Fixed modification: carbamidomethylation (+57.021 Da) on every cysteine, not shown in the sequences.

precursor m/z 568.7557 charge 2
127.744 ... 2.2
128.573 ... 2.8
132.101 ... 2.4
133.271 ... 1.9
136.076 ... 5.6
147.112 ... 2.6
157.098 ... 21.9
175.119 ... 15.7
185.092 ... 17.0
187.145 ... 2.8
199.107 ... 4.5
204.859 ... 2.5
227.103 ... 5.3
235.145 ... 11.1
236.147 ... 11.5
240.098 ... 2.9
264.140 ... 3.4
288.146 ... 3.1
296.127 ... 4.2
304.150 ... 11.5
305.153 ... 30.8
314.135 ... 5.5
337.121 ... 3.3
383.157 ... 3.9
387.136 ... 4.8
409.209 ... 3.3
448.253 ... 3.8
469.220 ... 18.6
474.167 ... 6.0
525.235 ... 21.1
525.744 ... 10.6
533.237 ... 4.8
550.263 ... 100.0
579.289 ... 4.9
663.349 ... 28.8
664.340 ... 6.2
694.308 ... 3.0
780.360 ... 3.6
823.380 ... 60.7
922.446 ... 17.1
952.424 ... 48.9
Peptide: SPECLPYDR, high, 99%
Molecular formula: C48H73N13O17S; Share of listed intensity explained: 68%; Cleavages seen: 6 of 8; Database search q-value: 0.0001; Source protein: protein-tyrosine-phosphatase (LOC113497970, A0A7E5VZB1); Protein's organism: Trichoplusia ni; Order not shown by the fragments: P6-D8
Matched peaks: y1 (175.119) | y4 (550.263) | y5 (663.349) | y6 (823.380) | y7 (952.424) | y8++ (525.235) | b2 (185.092) | b3 (314.135) | b4 (474.167) | y4-NH3 (533.237) | b3-H2O (296.127) | a2 (157.098) | internal-PE-CO (199.107) | internal-PE (227.103) | internal-PEC (387.136) | Y immonium (136.076)

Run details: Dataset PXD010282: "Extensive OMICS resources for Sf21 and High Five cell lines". The study's record names Spodoptera frugiperda and Trichoplusia ni. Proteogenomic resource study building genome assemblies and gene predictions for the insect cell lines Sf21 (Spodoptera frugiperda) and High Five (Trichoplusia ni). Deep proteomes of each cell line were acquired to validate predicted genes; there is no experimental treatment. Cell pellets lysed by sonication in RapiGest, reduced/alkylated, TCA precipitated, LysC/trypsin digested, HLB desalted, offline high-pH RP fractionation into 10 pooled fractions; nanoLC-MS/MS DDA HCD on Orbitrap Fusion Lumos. The sample: strain: High Five; material: cells; extract: tryptic peptides, high pH reversed-phase prefractionated; method: MaxQuant Andromeda peak list, HCD FTMS. Protein digestion was performed with trypsin. The software merged each recognised isotope cluster into one peak at charge 1.